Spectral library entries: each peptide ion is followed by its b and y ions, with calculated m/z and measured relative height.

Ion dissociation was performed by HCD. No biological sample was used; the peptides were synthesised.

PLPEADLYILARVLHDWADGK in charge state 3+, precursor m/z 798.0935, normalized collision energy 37
<peaks>
204.134 ... 100 y2
576.278 ... 76 y5
211.144 ... 71 b2
319.161 ... 70 y3
390.198 ... 56 y4
1091.568 ... 40 y19²⁺
691.305 ... 40 y6
828.363 ... 36 y7
147.113 ... 36 y1
1380.738 ... 34 y12
978.521 ... 34 y17²⁺
747.415 ... 33 y13²⁺
885.489 ... 27 y15²⁺
1267.654 ... 24 y11
1493.822 ... 24 y13
1196.656 ... 18 b11
828.946 ... 18 y14²⁺
690.873 ... 17 y12²⁺
1043.042 ... 17 y18²⁺
943.002 ... 10 y16²⁺
1656.886 ... 8 y14
</peaks>

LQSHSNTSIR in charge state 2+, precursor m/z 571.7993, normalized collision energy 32
<peaks>
901.449 ... 100 y8
677.358 ... 66 y6
451.228 ... 63 y8²⁺
407.712 ... 44 y7²⁺
814.417 ... 42 y7
242.150 ... 38 b2
590.326 ... 21 y5
175.119 ... 12 y1
329.182 ... 10 b3
515.257 ... 8 y9²⁺
</peaks>

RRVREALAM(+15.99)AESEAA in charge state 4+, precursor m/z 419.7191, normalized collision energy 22
<peaks>
505.928 ... 100 b13³⁺
529.607 ... 40 b14³⁺
433.903 ... 30 b11³⁺
462.914 ... 24 b12³⁺
758.388 ... 20 b13²⁺
161.092 ... 13 y2
650.351 ... 12 b11²⁺
390.889 ... 6 b10³⁺
585.830 ... 4 b10²⁺
693.867 ... 3 b12²⁺
367.210 ... 3 b9³⁺
550.311 ... 2 b9²⁺
</peaks>

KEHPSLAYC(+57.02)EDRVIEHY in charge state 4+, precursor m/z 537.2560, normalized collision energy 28
<peaks>
584.607 ... 100 y14³⁺
727.822 ... 70 y11²⁺
692.304 ... 58 y10²⁺
395.204 ... 52 b3
610.772 ... 46 y9²⁺
784.364 ... 44 y12²⁺
182.081 ... 29 y1
290.148 ... 21 b5²⁺
827.880 ... 18 y13²⁺
529.252 ... 18 b13³⁺
382.208 ... 15 b7²⁺
466.235 ... 14 y7²⁺
319.140 ... 13 y2
793.375 ... 11 b13²⁺
346.690 ... 10 b6²⁺
461.871 ... 10 y10³⁺
579.289 ... 9 b5
561.267 ... 9 y4
530.757 ... 8 y8²⁺
876.406 ... 8 y14²⁺
914.438 ... 7 b15²⁺
673.307 ... 6 y16³⁺
655.648 ... 6 b16³⁺
763.410 ... 6 b7
485.550 ... 6 y11³⁺
448.183 ... 5 y3
463.740 ... 5 b8²⁺
408.722 ... 4 y6²⁺
258.145 ... 4 b2
609.961 ... 4 b15³⁺
608.277 ... 3 b10²⁺
849.917 ... 3 b14²⁺
926.473 ... 2 b8
543.755 ... 2 b9²⁺
816.436 ... 2 y6
743.841 ... 2 b12²⁺
198.106 ... 2 b3²⁺
407.517 ... 2 y9³⁺
</peaks>

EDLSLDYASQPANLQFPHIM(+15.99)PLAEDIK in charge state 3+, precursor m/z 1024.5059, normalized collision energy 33
<peaks>
245.077 ... 100 b2
260.197 ... 81 y2
785.440 ... 69 y7
975.511 ... 59 y17²⁺
1279.672 ... 56 y11
358.161 ... 39 b3
445.193 ... 36 b4
147.113 ... 32 y1
673.304 ... 26 b6
504.266 ... 25 y4
375.224 ... 24 y3
932.476 ... 24 y8
575.304 ... 23 y5
1426.740 ... 18 y12
640.339 ... 13 y11²⁺
558.277 ... 13 b5
907.404 ... 10 b8
1045.560 ... 9 y9
836.367 ... 8 b7
1182.619 ... 8 y10
1083.057 ... 8 y19²⁺
591.813 ... 7 y10²⁺
834.445 ... 6 y14²⁺
1554.798 ... 6 y13
688.388 ... 6 y6
891.466 ... 5 y15²⁺
777.903 ... 3 y13²⁺
713.874 ... 3 y12²⁺
</peaks>

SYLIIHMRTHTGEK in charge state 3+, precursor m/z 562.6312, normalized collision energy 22
<peaks>
718.396 ... 100 y12²⁺
661.854 ... 45 y11²⁺
605.311 ... 31 y10²⁺
251.103 ... 26 b2
364.187 ... 15 b3
548.769 ... 14 y9²⁺
147.113 ... 6 y1
770.390 ... 5 b13²⁺
477.271 ... 5 b4
480.240 ... 2 y8²⁺
414.720 ... 2 y7²⁺
672.331 ... 1 y6
</peaks>

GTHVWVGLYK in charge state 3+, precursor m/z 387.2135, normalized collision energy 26
<peaks>
480.282 ... 100 y4
310.176 ... 52 y2
395.204 ... 35 b4
296.135 ... 26 b3
581.283 ... 25 b5
147.113 ... 21 y1
579.350 ... 13 y5
291.145 ... 11 b5²⁺
423.260 ... 10 y3
240.644 ... 3 y4²⁺
737.373 ... 3 b7
680.352 ... 3 b6
212.134 ... 2 y3²⁺
340.679 ... 2 b6²⁺
159.076 ... 1 b2
290.179 ... 1 y5²⁺
383.218 ... 1 y6²⁺
765.429 ... 1 y6
551.806 ... 1 y9²⁺
369.190 ... 1 b7²⁺
501.282 ... 1 y8²⁺
850.457 ... 1 b8
</peaks>

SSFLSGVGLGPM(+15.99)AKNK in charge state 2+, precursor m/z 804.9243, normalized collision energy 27
<peaks>
931.503 ... 100 y9
761.397 ... 73 y7
761.408 ... 73 y15²⁺
1174.625 ... 73 y12
322.140 ... 52 b3
1087.593 ... 49 y11
644.358 ... 29 y13²⁺
261.156 ... 27 y2
587.816 ... 27 y12²⁺
717.892 ... 26 y14²⁺
704.376 ... 26 y6
435.224 ... 21 b4
874.482 ... 16 y8
1030.571 ... 16 y10
678.346 ... 16 b7
147.113 ... 16 y1
579.277 ... 13 b6
1287.709 ... 13 y13
735.367 ... 11 b8
460.288 ... 10 y4
848.451 ... 9 b9
522.256 ... 9 b5
389.251 ... 9 y3
905.473 ... 6 b10
544.300 ... 6 y11²⁺
1348.693 ... 5 b14
175.071 ... 3 b2
466.255 ... 3 y9²⁺
515.789 ... 3 y10²⁺
1462.736 ... 2 b15
1220.598 ... 2 b13
</peaks>

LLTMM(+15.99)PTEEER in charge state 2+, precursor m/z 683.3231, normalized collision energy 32
<peaks>
760.347 ... 100 y6
227.175 ... 22 b2
907.383 ... 22 y7
328.223 ... 16 b3
1139.471 ... 14 y9
304.162 ... 10 y2
175.119 ... 10 y1
1038.423 ... 9 y8
454.195 ... 9 y7²⁺
433.204 ... 5 y3
663.294 ... 5 y5
562.247 ... 3 y4
380.677 ... 3 y6²⁺
570.239 ... 2 y9²⁺
519.715 ... 2 y8²⁺
606.299 ... 1 b5
1252.555 ... 1 y10
459.264 ... 1 b4
626.781 ... 1 y10²⁺
</peaks>

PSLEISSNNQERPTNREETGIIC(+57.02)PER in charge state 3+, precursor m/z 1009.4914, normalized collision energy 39
<peaks>
175.119 ... 100 y1
185.092 ... 70 b2
427.219 ... 60 b4
298.176 ... 33 b3
836.410 ... 24 y14²⁺
561.245 ... 22 y4
401.214 ... 22 y3
1074.525 ... 18 y9
1203.567 ... 17 y10
674.329 ... 15 y5
945.482 ... 14 y8
844.435 ... 13 y7
1120.531 ... 11 b20²⁺
281.126 ... 9 y4²⁺
942.453 ... 8 b9
</peaks>

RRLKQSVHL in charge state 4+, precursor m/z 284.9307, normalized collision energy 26
<peaks>
277.698 ... 100 b4²⁺
269.161 ... 79 y2
335.874 ... 51 b8³⁺
132.102 ... 48 y1
157.108 ... 35 b2²⁺
434.777 ... 29 b7²⁺
455.261 ... 26 y4
368.229 ... 25 y3
385.243 ... 19 b6²⁺
213.650 ... 18 b3²⁺
228.154 ... 16 b5³⁺
313.210 ... 9 b2
341.727 ... 7 b5²⁺
327.538 ... 6 y8³⁺
257.165 ... 3 b6³⁺
</peaks>

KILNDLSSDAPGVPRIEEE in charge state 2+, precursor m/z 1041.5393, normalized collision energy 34
<peaks>
1096.563 ... 100 y10
1025.526 ... 94 y9
772.384 ... 68 y6
1385.654 ... 32 y13
1298.622 ... 20 y12
584.340 ... 18 b5
355.270 ... 17 b3
1211.590 ... 16 y11
986.515 ... 12 b9
928.473 ... 10 y8
1057.552 ... 10 b10
1498.738 ... 9 y14
242.186 ... 9 b2
871.452 ... 6 y7
697.424 ... 6 b6
1310.695 ... 5 b13
784.456 ... 4 b7
148.060 ... 4 y1
469.313 ... 3 b4
782.428 ... 2 b15²⁺
</peaks>

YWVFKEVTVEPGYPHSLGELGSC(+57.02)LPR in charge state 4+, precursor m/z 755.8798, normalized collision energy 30
<peaks>
870.430 ... 100 y16²⁺
350.150 ... 49 b2
711.862 ... 48 y13²⁺
689.340 ... 36 y6
988.488 ... 26 y9
1188.604 ... 21 y11
690.342 ... 16 y19³⁺
449.218 ... 14 b3
1053.540 ... 14 b8
802.424 ... 13 y7
1101.572 ... 12 y10
580.623 ... 11 y16³⁺
632.318 ... 11 y5
272.172 ... 11 y2
1422.716 ... 10 y13
663.335 ... 10 y12²⁺
545.286 ... 9 y4
934.952 ... 9 y17²⁺
821.904 ... 8 y15²⁺
1423.697 ... 8 b25²⁺
952.493 ... 8 b7
853.424 ... 8 b6
385.256 ... 7 y3
1035.010 ... 6 y19²⁺
1152.609 ... 6 b9
931.467 ... 5 y8
724.382 ... 5 b5
793.393 ... 5 y14²⁺
984.486 ... 4 y18²⁺
1325.663 ... 4 y12
1084.544 ... 4 y20²⁺
1281.651 ... 4 b10
596.287 ... 4 b4
175.119 ... 4 y1
316.663 ... 3 y5²⁺
891.123 ... 2 y24³⁺
809.078 ... 1 y22³⁺
527.274 ... 1 b8²⁺
362.694 ... 1 b5²⁺
641.329 ... 1 b10²⁺
401.716 ... 1 y7²⁺
427.216 ... 1 b6²⁺
</peaks>